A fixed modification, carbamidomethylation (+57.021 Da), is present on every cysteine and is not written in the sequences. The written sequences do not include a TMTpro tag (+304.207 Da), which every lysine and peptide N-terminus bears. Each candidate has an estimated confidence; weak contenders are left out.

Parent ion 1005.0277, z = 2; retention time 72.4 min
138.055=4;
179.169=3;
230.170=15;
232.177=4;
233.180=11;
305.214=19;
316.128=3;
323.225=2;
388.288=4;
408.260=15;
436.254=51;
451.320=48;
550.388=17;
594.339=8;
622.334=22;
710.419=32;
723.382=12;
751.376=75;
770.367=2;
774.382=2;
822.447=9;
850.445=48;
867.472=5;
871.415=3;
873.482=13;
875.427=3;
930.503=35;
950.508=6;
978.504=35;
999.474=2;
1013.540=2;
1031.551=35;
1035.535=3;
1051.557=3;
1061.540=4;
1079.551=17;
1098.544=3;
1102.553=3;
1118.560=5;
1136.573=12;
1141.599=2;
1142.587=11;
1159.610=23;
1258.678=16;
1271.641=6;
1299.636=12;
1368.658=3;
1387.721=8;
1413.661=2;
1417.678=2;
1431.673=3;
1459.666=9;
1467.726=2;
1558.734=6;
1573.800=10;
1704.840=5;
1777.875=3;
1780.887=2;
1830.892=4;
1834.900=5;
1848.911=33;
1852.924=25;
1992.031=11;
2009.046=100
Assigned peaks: {"y1": 451.32, "y2": 550.39, "y3": 710.42, "y4": 873.48, "y5": 930.50, "y6": 1031.55, "y7": 1159.61, "y8": 1258.68, "y9": 1387.72, "y10": 1573.80, "b1": 436.25, "b2": 622.33, "b3": 751.38, "b4": 850.45, "b5": 978.50, "b6": 1079.55, "b7": 1136.57, "b8": 1299.64, "b9": 1459.67, "b10": 1558.73, "y6-H2O": 1013.54, "y7-H2O": 1141.60, "y7-NH3": 1142.59, "b6-H2O": 1061.54, "b7-H2O": 1118.56, "a1": 408.26, "a2": 594.34, "a3": 723.38, "a4": 822.45, "a5": 950.51, "a6": 1051.56, "a8": 1271.64, "a9": 1431.67, "p": 2009.05, "internal WE": 316.13, "whole tag": 305.21}
Ranking:
1) MWEVQTGYCVK | 99%
Modifications: only the fixed ones
Backbone bonds with an ion: 10 of 10
From protein: Platelet-activating factor acetylhydrolase IB subunit alpha (Pafah1b1, P63004)
Position in protein: 218-228

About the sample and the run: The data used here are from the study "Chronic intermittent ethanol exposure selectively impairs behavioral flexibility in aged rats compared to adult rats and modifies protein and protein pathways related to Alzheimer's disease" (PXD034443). The sample was prepared from Rattus norvegicus. Sample details: material: hippocampus; time: aged (70 weeks old at start); tmt mix: ethanol gavage and water gavage rats; fraction: 11. Cleaved with trypsin. MS used: Q Exactive HF.